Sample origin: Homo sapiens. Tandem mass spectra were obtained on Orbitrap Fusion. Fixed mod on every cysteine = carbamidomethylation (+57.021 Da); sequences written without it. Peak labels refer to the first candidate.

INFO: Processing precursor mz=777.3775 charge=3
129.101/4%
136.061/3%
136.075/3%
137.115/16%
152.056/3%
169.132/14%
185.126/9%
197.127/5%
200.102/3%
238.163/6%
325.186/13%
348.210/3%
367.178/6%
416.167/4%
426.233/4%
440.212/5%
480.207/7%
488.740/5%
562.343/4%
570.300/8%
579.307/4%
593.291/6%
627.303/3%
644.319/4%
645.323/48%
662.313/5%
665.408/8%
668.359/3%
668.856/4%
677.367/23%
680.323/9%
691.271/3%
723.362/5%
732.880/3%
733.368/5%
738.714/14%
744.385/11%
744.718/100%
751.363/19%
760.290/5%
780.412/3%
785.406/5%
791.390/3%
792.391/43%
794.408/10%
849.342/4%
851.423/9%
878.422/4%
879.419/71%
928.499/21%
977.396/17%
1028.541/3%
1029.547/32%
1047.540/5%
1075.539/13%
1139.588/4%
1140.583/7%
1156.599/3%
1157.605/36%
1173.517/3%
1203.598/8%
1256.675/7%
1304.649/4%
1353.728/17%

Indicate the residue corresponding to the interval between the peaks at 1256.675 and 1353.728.
It works out to 97.053, which fits proline (P) (residue mass 97.053).

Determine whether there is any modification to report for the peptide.
Yes; phosphorylation on S1, a heavy SILAC label on R2, a heavy SILAC label on K13 and a heavy SILAC label on R19.

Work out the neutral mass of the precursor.
Applying (m/z − 1.00728) × 3 yields 2329.111 Da.

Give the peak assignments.
y1 +R[+10.0083] (185.13) | y5 (645.32) | y6 +F (792.39) | y7 +K[+8.0142] (928.50) | y8 +T (1029.55) | y9 +Q (1157.61) | y9 2+ (579.31) | y10 +V (1256.68) | y11 +P (1353.73) | y11 2+ (677.37) | b5 (691.27) | b7 +SA (849.34) | b8 +Q (977.40) | b10 +PV (1173.52) | y9-H2O (1139.59) | y9-NH3 (1140.58) | y9-H2O 2+ (570.30) | y11-H2O 2+ (668.36) | y11-NH3 2+ (668.86) | y12-NH3 2+ (732.88) | b4-H3PO4 (480.21) | b5-H3PO4 (593.29) | b6-H3PO4 (680.32) | b6-H2O (760.29) | b7-H3PO4 (751.36) | b7-H2O 2+ (416.17) | b8-H3PO4 (879.42) | b8-H3PO4 2+ (440.21) | b9-H3PO4 2+ (488.74) | b10-H3PO4 (1075.54) | b11-H3PO4 (1203.60) | b12-H3PO4 (1304.65) | b14-H3PO4 2+ (794.41) | precursor-H3PO4 3+ (744.72) | PV-CO internal (169.13) | PV internal (197.13) | AQ internal (200.10) | TK[+8.0142] internal (238.16) | QPV internal (325.19) | PVQT internal (426.23) | PVQTK[+8.0142] internal (562.34) | immonium Y (136.08)

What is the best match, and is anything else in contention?
1) S[+79.9663]R[+10.0083]EDLSAQPVQTK[+8.0142]FPAYER[+10.0083] - secure

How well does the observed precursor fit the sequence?
Expected m/z 777.3772; deviation +0.4 ppm.

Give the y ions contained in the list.
y1, y5, y6, y7, y8, y9, y10 and y11.